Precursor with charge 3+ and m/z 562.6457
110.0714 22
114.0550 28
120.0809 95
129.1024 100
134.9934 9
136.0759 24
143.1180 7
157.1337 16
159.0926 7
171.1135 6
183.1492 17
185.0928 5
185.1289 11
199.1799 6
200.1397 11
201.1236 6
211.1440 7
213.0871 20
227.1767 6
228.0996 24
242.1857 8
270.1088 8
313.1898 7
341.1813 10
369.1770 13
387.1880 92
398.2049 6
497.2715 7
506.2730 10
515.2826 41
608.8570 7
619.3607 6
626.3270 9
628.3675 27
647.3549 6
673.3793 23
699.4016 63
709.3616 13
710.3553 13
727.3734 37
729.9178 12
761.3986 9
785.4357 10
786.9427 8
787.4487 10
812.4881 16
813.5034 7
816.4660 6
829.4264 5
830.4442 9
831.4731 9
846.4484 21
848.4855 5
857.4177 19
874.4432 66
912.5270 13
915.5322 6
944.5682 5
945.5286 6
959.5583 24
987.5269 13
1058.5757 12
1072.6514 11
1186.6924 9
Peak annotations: 387.19 y4, 515.28 y5, 628.37 y6, 699.40 y7, 812.49 y8, 959.56 y9, 608.86 y11(2+), 673.38 y12(2+), 729.92 y13(2+), 786.94 y14(2+), 114.06 b1, 228.10 b2, 341.18 b3, 626.33 b5, 727.37 b6, 874.44 b7, 987.53 b8, 369.18 y4-H2O, 497.27 y5-H2O, 709.36 b6-H2O, 857.42 b7-NH3, 313.19 a3, 846.45 a7, 157.13 IA-CO internal, 185.09 PD-CO internal, 185.13 IA internal, 213.09 PD internal, 242.19 IK internal, 270.11 PDG internal, 398.20 KPDG internal, 120.08 imm. F, 787.45 y14(2+) iso1
Matches:
1. [Acetyl]-ANLERTFIAIKPDGV, 99%
PTMs: acetylation on the N-terminus; Precursor mass error: +0.3 ppm; Backbone bonds with an ion: 11 of 14; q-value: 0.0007; Species: Homo sapiens; Observed mass: 1684.915 Da; Order taken from the database: P12-V15

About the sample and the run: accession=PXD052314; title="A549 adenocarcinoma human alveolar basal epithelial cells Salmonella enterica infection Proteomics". Species in the dataset: Escherichia coli and Homo sapiens. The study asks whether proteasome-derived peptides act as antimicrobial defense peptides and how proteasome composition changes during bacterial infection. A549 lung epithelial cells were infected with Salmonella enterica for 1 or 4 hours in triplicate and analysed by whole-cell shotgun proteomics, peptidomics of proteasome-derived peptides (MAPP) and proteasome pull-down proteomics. Conditions of this sample: strain: A549; material: cells. The peptides under study were measured in the absence of a protease digestion step. How were the spectra acquired? On Orbitrap Exploris 480, using HCD.